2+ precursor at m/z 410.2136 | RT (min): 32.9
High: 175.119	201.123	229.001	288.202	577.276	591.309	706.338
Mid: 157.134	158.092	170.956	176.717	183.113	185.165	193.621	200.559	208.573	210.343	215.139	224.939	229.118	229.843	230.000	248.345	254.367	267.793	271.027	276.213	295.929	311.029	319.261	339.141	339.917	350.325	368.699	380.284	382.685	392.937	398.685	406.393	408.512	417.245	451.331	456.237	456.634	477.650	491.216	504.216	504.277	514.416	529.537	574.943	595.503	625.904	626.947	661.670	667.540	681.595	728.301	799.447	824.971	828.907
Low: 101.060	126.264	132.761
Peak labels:
ion	m/z
y(1) +R	175.119
y(2) +L	288.202
y(3) +E	417.245
y(4) +S	504.277
y(5) +S	591.309
y(6) +D	706.338
b(2) +LD	229.118
y(1)-NH3	158.092
a(2)	201.123
First choice: LDSSELR - high, 99%
Modified residues: none; Formula: C33H58N10O14; Precursor mass error: -0.9 ppm; Protein: Importin N-terminal domain-containing protein (CHLRE_12g490850v5, A0A2K3D245); Protein positions: 577-583; Taxon: Chlamydomonas reinhardtii; Neutral mass: 818.413 Da; Residues whose order the peaks leave open: none

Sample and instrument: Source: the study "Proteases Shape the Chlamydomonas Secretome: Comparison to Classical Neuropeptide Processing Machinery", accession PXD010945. Source species: Chlamydomonas reinhardtii. Recorded for this sample: material: soluble secretome of mating gametes; extract: SDS-PAGE gel slice, tryptic digest. Digestion enzyme: trypsin. The data come from Orbitrap Fusion.